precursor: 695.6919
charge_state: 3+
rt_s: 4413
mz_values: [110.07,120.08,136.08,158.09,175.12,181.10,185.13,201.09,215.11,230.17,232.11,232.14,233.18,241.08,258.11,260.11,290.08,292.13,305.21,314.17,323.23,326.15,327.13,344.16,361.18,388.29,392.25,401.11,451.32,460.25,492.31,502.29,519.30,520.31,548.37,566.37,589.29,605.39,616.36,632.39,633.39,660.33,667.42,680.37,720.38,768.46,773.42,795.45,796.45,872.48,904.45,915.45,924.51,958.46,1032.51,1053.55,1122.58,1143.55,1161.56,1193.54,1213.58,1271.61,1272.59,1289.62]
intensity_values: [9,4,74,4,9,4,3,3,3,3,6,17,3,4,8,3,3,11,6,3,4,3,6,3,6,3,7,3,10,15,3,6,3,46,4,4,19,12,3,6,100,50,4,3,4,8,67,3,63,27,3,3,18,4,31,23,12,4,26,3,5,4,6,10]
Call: [TMTpro]-SQLYQEC[Carbamidomethyl]VLAEVEGR (confidence 99%)
Elemental formula: C83[13C]7H146N22[15N]2O30S | Precursor error: +0.3 ppm | Bonds covered: 14 of 14 | Protein's organism: Rattus norvegicus | Residues whose order the peaks leave open: none
Ions assigned:
136.08	imm(Y)
158.09	y1-NH3
175.12	y1
181.10	y3 2+
185.13	internal LA
201.09	internal AE
215.11	y2-NH3
232.11	internal C[Carbamidomethyl]V-CO
232.14	y2
258.11	internal QE
260.11	internal C[Carbamidomethyl]V
290.08	internal EC[Carbamidomethyl]
292.13	internal YQ
305.21	tag ion
314.17	internal LAE
344.16	y3-NH3
361.18	y3
392.25	b1
460.25	y4
492.31	a2
502.29	b2-H2O
520.31	b2
589.29	y5
605.39	a3
616.36	b3-NH3
633.39	b3
660.33	y6
768.46	a4
773.42	y7
796.45	b4
872.48	y8
924.51	b5
1032.51	y9
1053.55	b6
1143.55	y10-H2O
1161.56	y10
1213.58	b7
1271.61	y11-H2O
1272.59	y11-NH3
1289.62	y11

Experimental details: The sample comes from Rattus norvegicus. Experimental condition: material: hippocampus; time: aged (70 weeks old at start); tmt mix: ethanol gavage and water gavage rats; fraction: 16. Digestion was done with trypsin. For these measurements the instrument was Q Exactive HF.